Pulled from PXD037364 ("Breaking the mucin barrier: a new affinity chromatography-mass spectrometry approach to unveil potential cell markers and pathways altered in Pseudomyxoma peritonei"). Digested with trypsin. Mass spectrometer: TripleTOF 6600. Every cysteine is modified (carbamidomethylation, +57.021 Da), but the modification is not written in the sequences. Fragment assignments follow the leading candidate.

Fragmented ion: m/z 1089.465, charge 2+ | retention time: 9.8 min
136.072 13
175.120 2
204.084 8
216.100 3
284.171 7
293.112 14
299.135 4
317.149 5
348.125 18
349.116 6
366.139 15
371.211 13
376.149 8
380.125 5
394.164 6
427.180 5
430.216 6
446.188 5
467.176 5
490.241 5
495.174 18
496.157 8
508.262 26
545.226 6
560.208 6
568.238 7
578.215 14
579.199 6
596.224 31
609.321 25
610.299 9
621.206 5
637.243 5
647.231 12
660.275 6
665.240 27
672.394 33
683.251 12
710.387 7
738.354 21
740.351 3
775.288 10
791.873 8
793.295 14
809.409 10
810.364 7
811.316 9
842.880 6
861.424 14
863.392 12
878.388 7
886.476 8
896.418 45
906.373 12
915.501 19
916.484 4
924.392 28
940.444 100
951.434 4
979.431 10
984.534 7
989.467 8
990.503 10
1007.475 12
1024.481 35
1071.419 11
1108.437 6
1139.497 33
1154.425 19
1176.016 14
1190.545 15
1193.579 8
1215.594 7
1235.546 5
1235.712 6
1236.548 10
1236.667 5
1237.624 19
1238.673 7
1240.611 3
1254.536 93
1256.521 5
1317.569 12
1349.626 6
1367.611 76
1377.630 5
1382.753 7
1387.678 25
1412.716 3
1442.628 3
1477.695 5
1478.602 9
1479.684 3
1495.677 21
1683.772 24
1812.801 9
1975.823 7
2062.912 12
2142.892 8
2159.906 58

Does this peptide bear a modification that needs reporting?
No reportable modification.

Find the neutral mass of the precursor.
2176.915 Da, which is the difference m/z − 1.00728 multiplied by 2.

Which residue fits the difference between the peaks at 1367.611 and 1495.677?
Difference 128.066, in line with glutamine (Q) (residue mass 128.059).

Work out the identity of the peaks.
284.171 y2 +HK, 508.262 y4 +HS, 609.321 y5 +T, 738.354 y6 +E, 896.418 y8 +SA, 1024.481 y9 +Q, 1139.497 y10 +D, 1254.536 y11 +D, 1367.611 y12 +L, 1495.677 y13 +Q, 791.873 y14++ +S, 1683.772 y15 +T, 1812.801 y16 +E, 1975.823 y17 +Y, 2062.912 y18 +S, 495.174 b4, 596.224 b5 +T, 683.251 b6 +S, 811.316 b7 +Q, 924.392 b8 +L, 1236.548 y11-H2O, 1349.626 y12-H2O, 1477.695 y13-H2O, 979.431 y17-H2O++, 348.125 b3-H2O, 578.215 b5-H2O, 665.240 b6-H2O, 793.295 b7-H2O, 906.373 b8-H2O, 467.176 a4, 216.100 internal SQ, 293.112 internal YE, 376.149 internal YET-H2O, 394.164 internal YET, 446.188 internal ETSQ

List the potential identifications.
* DSYETSQLDDQSAETHSHK, very strong

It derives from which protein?
Osteopontin (SPP1, P10451, Homo sapiens), residues 223 to 241.